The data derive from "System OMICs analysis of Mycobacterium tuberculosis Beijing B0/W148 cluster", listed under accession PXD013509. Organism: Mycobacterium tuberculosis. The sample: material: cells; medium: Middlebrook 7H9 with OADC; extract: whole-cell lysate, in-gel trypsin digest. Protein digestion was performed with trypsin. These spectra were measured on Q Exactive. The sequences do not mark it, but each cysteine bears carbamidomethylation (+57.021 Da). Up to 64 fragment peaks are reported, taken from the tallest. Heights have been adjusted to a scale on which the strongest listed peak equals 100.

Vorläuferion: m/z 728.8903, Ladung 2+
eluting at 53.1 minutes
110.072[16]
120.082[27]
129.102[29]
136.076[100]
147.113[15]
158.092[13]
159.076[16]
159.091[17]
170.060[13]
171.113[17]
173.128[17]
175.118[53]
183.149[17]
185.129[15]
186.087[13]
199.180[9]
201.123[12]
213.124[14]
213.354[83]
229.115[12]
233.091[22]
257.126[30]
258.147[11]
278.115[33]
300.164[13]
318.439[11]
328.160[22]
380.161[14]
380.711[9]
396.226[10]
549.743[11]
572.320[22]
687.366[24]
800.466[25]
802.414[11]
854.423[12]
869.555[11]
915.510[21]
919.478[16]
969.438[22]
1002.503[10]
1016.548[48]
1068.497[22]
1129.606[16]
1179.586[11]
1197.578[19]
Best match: AANALTDLGLVAGDR (very likely)
Mods: none | Chemical formula: C61H105N19O22 | Error: -1.4 ppm | Matched intensity: 25% | Backbone bonds with an ion: 6 of 14 | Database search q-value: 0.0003 | Neutral mass: 1455.766 Da
Assignments: y1 = 175.118 | y10 = 1016.548 | b3 = 257.126 | y8 = 800.466 | y7 = 687.366 | b4 = 328.160 | y11 = 1129.606 | y1-NH3 = 158.092 | a4 = 300.164